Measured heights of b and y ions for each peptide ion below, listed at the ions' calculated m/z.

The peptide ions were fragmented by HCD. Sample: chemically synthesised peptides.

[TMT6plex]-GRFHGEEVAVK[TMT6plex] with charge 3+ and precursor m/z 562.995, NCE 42
<pre>
* (222.150, 17) = b2^2+
* (287.192, 4) = b1
* (364.214, 9) = b4^2+
* (376.276, 94) = y1
* (392.724, 10) = b5^2+
* (457.246, 37) = b6^2+
* (475.344, 48) = y2
* (521.767, 100) = b7^2+
* (546.381, 76) = y3
* (571.301, 39) = b8^2+
* (606.820, 51) = b9^2+
* (645.450, 27) = y4
* (656.354, 9) = b10^2+
* (774.492, 14) = y5
* (903.535, 5) = y6
* (913.484, 6) = b6
* (960.556, 13) = y7
* (1042.527, 9) = b7
* (1212.632, 6) = b9
</pre>

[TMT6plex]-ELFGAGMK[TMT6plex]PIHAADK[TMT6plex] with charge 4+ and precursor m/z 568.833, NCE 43
<pre>
* (359.213, 31) = b1
* (376.276, 62) = y1
* (385.722, 12) = y5^2+
* (472.297, 39) = b2
* (490.295, 2) = y9^3+
* (491.303, 27) = y2
* (532.981, 1) = y11^3+
* (547.318, 6) = b11^3+
* (562.340, 55) = y3
* (619.365, 17) = b3
* (633.377, 80) = y4
* (646.875, 100) = b8^2+
* (669.419, 1) = y8^2+
* (676.387, 41) = b4
* (695.402, 9) = b9^2+
* (747.424, 13) = b5
* (751.944, 16) = b10^2+
* (770.436, 11) = y5
* (804.445, 27) = b6
* (827.479, 1) = y12^2+
* (883.520, 2) = y6
* (935.486, 7) = b7
* (980.573, 4) = y7
</pre>

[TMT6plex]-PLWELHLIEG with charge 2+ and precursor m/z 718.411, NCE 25
<pre>
* (205.082, 2) = y2
* (318.166, 2) = y3
* (431.250, 2) = y4
* (503.290, 71) = b6^2+
* (559.832, 100) = b7^2+
* (568.309, 5) = y5
* (616.374, 68) = b8^2+
* (680.895, 56) = b9^2+
* (681.393, 43) = y6
* (755.429, 7) = b4
* (868.513, 12) = b5
* (1005.572, 7) = b6
* (1118.656, 2) = b7
</pre>

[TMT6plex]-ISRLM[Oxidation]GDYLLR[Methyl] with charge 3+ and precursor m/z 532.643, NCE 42
<pre>
* (189.135, 100) = y1
* (293.697, 25) = b3^2+
* (302.219, 15) = y2
* (343.254, 24) = b1
* (415.303, 16) = y3
* (423.757, 1) = b5^2+
* (430.286, 16) = b2
* (509.781, 29) = b7^2+
* (578.366, 59) = y4
* (591.313, 9) = b8^2+
* (627.337, 1) = y10^2+
* (647.855, 4) = b9^2+
* (693.393, 11) = y5
* (704.397, 1) = b10^2+
* (750.414, 32) = y6
* (1018.555, 1) = b7
</pre>

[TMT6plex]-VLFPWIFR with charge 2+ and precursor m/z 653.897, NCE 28
<pre>
* (175.119, 64) = y1
* (322.187, 9) = y2
* (329.239, 76) = b1
* (435.271, 5) = y3
* (442.323, 52) = b2
* (589.391, 86) = b3
* (621.351, 2) = y4
* (718.404, 51) = y5
* (865.472, 45) = y6
* (872.523, 61) = b5
* (978.556, 100) = y7
* (985.607, 50) = b6
* (1132.676, 28) = b7
</pre>

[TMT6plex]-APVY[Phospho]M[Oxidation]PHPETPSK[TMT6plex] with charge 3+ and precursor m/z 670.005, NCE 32
<pre>
* (280.684, 2) = y3^2+
* (301.207, 52) = b1
* (331.208, 3) = y4^2+
* (376.276, 14) = y1
* (444.255, 27) = y6^2+
* (463.308, 5) = y2
* (497.328, 8) = b3
* (512.785, 2) = y7^2+
* (560.361, 68) = y3
* (561.256, 38) = b7^2+
* (634.829, 2) = y9^2+
* (661.408, 36) = y4
* (674.304, 10) = b9^2+
* (724.828, 5) = b10^2+
* (740.358, 12) = b4
* (790.451, 7) = y5
* (854.404, 13) = y12^2+
* (887.504, 100) = y6
* (1121.505, 7) = b7
</pre>

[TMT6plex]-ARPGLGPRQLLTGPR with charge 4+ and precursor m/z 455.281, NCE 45
<pre>
* (136.589, 2) = y2^2+
* (175.119, 67) = y1
* (229.158, 25) = b2^2+
* (272.172, 20) = y2
* (277.684, 1) = b3^2+
* (301.207, 31) = b1
* (306.195, 14) = b4^2+
* (329.193, 48) = y3
* (345.552, 35) = b8^3+
* (362.737, 10) = b5^2+
* (388.238, 24) = b9^3+
* (391.248, 90) = b6^2+
* (403.247, 2) = y11^3+
* (425.933, 12) = b10^3+
* (430.241, 100) = y4
* (439.774, 15) = b7^2+
* (457.308, 8) = b2
* (463.628, 4) = b11^3+
* (470.788, 1) = y8^2+
* (497.310, 20) = b12^3+
* (516.318, 4) = b13^3+
* (517.825, 68) = b8^2+
* (519.314, 6) = y9^2+
* (543.325, 57) = y5
* (547.825, 15) = y10^2+
* (548.668, 2) = b14^3+
* (581.854, 4) = b9^2+
* (604.367, 7) = y11^2+
* (611.383, 4) = b4
* (632.878, 13) = y12^2+
* (638.396, 10) = b10^2+
* (656.409, 29) = y6
* (681.404, 23) = y13^2+
* (694.938, 2) = b11^2+
* (724.467, 4) = b5
* (781.488, 7) = b6
* (784.468, 22) = y7
* (878.541, 10) = b7
* (1034.642, 5) = b8
</pre>

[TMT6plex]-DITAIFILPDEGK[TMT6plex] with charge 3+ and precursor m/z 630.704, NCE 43
<pre>
* (345.197, 75) = b1
* (376.276, 18) = y1
* (387.713, 6) = y5^2+
* (433.297, 20) = y2
* (458.281, 59) = b2
* (559.329, 100) = b3
* (562.340, 30) = y3
* (630.366, 94) = b4
* (666.392, 7) = y10^2+
* (677.367, 22) = y4
* (743.450, 78) = b5
* (774.419, 49) = y5
* (887.504, 3) = y6
* (890.518, 43) = b6
* (1003.603, 5) = b7
</pre>

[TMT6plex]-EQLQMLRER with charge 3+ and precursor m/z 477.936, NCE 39
<pre>
* (175.119, 56) = y1
* (287.177, 4) = y4^2+
* (304.162, 12) = y2
* (352.697, 4) = y5^2+
* (359.213, 27) = b1
* (416.727, 4) = y6^2+
* (460.263, 4) = y3
* (473.269, 6) = y7^2+
* (487.271, 100) = b2
* (537.298, 19) = y8^2+
* (564.823, 19) = b7^2+
* (573.347, 6) = y4
* (600.355, 35) = b3
* (629.345, 15) = b8^2+
* (704.387, 6) = y5
* (728.414, 19) = b4
* (859.455, 4) = b5
* (972.539, 2) = b6
</pre>

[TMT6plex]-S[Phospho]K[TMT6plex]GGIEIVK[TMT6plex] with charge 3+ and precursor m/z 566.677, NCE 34
<pre>
* (238.176, 2) = y2^2+
* (376.276, 100) = y1
* (377.717, 18) = b2^2+
* (397.169, 22) = b1
* (406.228, 25) = b3^2+
* (434.738, 45) = b4^2+
* (475.344, 83) = y2
* (491.280, 41) = b5^2+
* (555.802, 74) = b6^2+
* (588.428, 60) = y3
* (612.344, 27) = b7^2+
* (651.431, 45) = y8^2+
* (661.878, 18) = b8^2+
* (717.471, 54) = y4
* (830.555, 10) = y5
* (887.576, 9) = y6
* (944.598, 14) = y7
</pre>

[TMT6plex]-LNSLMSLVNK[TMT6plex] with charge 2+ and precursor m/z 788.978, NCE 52
<pre>
* (343.254, 82) = b1
* (376.276, 29) = y1
* (457.297, 90) = b2
* (490.319, 24) = y2
* (544.329, 100) = b3
* (589.387, 10) = y3
* (657.413, 58) = b4
* (702.471, 2) = y4
* (788.454, 33) = b5
* (875.486, 16) = b6
* (988.570, 1) = b7
</pre>

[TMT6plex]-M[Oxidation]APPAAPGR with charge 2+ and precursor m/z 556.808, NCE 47
<pre>
* (175.119, 81) = y1
* (232.140, 5) = y2
* (284.664, 8) = y6^2+
* (329.193, 64) = y3
* (333.190, 7) = y7^2+
* (377.206, 33) = b1
* (400.230, 19) = y4
* (448.243, 30) = b2
* (471.267, 13) = y5
* (545.295, 5) = b3
* (568.320, 36) = y6
* (665.373, 100) = y7
* (713.385, 7) = b5
* (736.410, 71) = y8
</pre>

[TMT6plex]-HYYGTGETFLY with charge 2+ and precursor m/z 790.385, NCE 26
<pre>
* (182.081, 4) = y1
* (295.165, 15) = y2
* (367.229, 4) = b1
* (426.216, 4) = b5^2+
* (454.727, 6) = b6^2+
* (519.248, 40) = b7^2+
* (530.292, 8) = b2
* (569.772, 100) = b8^2+
* (643.306, 28) = b9^2+
* (693.356, 11) = b3
* (699.848, 9) = b10^2+
* (750.377, 8) = b4
* (851.425, 13) = b5
* (908.446, 8) = b6
* (1037.489, 28) = b7
* (1138.537, 34) = b8
* (1285.605, 36) = b9
* (1398.689, 4) = b10
</pre>